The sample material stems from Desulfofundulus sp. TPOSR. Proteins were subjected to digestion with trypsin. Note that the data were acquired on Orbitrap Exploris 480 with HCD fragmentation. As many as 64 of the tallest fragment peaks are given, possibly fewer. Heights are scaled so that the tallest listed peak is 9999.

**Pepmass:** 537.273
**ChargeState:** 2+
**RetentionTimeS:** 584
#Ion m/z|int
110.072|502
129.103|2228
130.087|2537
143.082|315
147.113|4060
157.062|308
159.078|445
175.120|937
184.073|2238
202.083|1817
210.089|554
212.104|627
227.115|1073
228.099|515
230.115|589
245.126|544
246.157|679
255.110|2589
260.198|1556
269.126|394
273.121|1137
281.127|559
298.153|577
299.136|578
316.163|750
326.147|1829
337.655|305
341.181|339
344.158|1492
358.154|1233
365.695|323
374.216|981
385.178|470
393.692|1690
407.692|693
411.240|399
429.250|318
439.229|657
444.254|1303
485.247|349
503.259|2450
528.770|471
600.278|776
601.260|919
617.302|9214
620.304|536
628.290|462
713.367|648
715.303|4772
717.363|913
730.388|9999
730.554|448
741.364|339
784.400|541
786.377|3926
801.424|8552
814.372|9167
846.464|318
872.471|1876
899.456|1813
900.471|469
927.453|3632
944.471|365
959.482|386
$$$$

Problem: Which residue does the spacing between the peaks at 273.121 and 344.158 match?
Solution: A residue mass of 71.037, that of alanine (A), matches the observed gap of 71.037.

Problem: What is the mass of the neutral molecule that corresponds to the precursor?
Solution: Using (m/z − 1.00728) × 2, the mass is 1072.531 Da.

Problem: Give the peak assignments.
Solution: 175.120 -> y1 +R, 246.157 -> y2 +A, 374.216 -> y3 +Q, 503.259 -> y4 +E, 617.302 -> y5 +N, 730.388 -> y6 +L, 365.695 -> y6^2, 801.424 -> y7 +A, 202.083 -> b3 +GGS, 273.121 -> b4 +A, 344.158 -> b5 +A, 485.247 -> y4-H2O, 600.278 -> y5-NH3, 713.367 -> y6-NH3, 784.400 -> y7-NH3, 184.073 -> b3-H2O, 255.110 -> b4-H2O, 326.147 -> b5-H2O, 439.229 -> b6-H2O, 245.126 -> a4, 316.163 -> a5, 143.082 -> int AA, 159.078 -> int SA, 212.104 -> int SAA-H2O, 230.115 -> int SAA

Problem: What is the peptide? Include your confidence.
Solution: GGSAALNEQAR
Probability: 99%

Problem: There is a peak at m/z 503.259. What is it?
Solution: It is y4 at m/z 503.259: the last 4 residues (EQAR), charge 1+.

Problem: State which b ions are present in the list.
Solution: b3, b4 and b5.

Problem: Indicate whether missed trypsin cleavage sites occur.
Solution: There are none.